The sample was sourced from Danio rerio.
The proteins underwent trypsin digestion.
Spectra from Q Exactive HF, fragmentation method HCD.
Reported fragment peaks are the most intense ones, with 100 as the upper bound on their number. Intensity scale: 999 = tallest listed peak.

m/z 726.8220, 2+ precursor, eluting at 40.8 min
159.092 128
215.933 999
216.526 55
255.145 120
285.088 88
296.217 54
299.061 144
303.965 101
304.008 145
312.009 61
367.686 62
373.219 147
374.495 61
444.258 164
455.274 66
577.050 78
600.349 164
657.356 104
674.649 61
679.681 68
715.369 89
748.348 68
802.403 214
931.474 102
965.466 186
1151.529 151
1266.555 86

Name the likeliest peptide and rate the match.
WDGEYSDGVAPTR (prob. 0.99)

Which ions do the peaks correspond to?
ion	m/z
y8	802.403
y9	965.466
y4	444.258
y6	600.349
y11	1151.529
y3	373.219
W immonium	159.092
y7	715.369
y12	1266.555

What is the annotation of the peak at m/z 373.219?
You are looking at y3 at m/z 373.219, which corresponds to the last 3 residues (PTR), charge 1+.

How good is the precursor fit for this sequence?
The m/z calculates to 726.8231, so the error is -1.6 ppm.